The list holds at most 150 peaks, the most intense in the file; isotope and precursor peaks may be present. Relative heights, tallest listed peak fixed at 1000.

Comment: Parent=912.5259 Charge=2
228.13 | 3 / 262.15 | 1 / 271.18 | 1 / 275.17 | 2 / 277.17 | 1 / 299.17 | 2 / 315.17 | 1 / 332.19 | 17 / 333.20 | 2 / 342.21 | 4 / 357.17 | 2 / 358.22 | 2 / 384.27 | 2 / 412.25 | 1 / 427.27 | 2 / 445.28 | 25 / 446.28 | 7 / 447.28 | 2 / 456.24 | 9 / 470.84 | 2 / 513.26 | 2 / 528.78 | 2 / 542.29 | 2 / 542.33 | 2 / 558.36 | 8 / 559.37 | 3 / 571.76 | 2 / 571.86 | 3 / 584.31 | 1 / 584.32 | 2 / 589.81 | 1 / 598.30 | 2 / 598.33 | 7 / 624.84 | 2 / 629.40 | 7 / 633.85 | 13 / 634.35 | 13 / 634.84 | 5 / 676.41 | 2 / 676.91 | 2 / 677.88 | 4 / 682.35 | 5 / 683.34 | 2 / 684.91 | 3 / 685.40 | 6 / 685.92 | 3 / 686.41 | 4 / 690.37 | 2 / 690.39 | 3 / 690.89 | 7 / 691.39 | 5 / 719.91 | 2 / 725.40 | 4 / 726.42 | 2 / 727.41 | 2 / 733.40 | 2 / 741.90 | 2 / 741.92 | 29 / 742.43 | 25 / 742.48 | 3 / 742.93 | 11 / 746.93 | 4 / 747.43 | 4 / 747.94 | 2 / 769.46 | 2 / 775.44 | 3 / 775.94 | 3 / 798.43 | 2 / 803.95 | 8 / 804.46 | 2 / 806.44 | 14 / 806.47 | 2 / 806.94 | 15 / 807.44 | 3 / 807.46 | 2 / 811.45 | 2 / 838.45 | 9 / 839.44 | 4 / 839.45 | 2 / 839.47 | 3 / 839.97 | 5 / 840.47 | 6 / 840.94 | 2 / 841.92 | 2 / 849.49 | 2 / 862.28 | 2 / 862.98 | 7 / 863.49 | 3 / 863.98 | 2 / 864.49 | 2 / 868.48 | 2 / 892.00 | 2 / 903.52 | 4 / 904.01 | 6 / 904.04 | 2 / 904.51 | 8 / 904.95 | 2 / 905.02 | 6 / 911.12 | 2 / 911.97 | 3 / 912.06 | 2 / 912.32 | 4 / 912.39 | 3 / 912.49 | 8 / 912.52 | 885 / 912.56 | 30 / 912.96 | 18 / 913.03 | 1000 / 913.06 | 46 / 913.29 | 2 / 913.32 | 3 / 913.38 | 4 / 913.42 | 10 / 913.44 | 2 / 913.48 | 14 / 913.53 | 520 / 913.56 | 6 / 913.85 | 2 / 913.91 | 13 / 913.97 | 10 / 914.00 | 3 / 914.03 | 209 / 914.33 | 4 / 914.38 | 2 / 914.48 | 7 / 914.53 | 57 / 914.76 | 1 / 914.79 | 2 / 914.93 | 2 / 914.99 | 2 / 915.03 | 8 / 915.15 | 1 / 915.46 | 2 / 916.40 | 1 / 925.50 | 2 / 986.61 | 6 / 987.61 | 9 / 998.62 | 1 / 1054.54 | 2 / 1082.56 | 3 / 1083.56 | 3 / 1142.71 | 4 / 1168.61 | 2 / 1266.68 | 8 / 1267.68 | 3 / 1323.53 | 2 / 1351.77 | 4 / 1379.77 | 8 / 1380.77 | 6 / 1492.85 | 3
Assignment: VLENPERPFLAILGGAK, secure, 99%
Mods: none
Error: +3.7 ppm
Cleavages seen: 14 of 16
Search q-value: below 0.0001
Peak annotations:
275.17	y_3
332.19	y_4
445.28	y_5
558.36	y_6
629.40	y_7
742.48	y_8
986.61	y_10
1142.71	y_11
571.86	y_11^2
684.91	y_13^2
741.92	y_14^2
806.44	y_15^2
862.98	y_16^2
342.21	b_3
456.24	b_4
682.35	b_6
838.45	b_7
1082.56	b_9
598.33	b_10^2
1266.68	b_11
633.85	b_11^2
1379.77	b_12
690.39	b_12^2
1492.85	b_13
746.93	b_13^2
775.44	b_14^2
803.95	b_15^2
839.47	b_16^2
315.17	y_4-NH3
1351.77	y_13-NH3
733.40	y_14-NH3^2
589.81	b_10-NH3^2
624.84	b_11-H2O^2
903.52	precursor-H2O^2
904.01	precursor-NH3^2
912.52	precursor^2
228.13	internal LGG
299.17	internal LGGA
333.20	y_4+i
446.28	y_5+i
447.28	y_5+2i
634.35	b_11^2+i
683.34	b_6+i
742.43	y_14^2+i
742.93	y_14^2+2i
747.43	b_13^2+i
747.94	b_13^2+2i
775.94	b_14^2+i
806.94	y_15^2+i
807.44	y_15^2+2i
839.45	b_7+i
839.97	b_16^2+i
840.47	b_16^2+2i
863.49	y_16^2+i
863.98	y_16^2+2i
864.49	y_16^2+3i
904.51	precursor-NH3^2+i
905.02	precursor-NH3^2+2i
913.03	precursor^2+i
1267.68	b_11+i
1380.77	b_12+i

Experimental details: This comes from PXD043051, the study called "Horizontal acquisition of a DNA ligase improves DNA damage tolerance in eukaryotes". The analysed material came from Adineta vaga. Sample conditions: material: whole animal soluble protein extract. Protein digestion was performed with trypsin. Recorded on timsTOF Pro.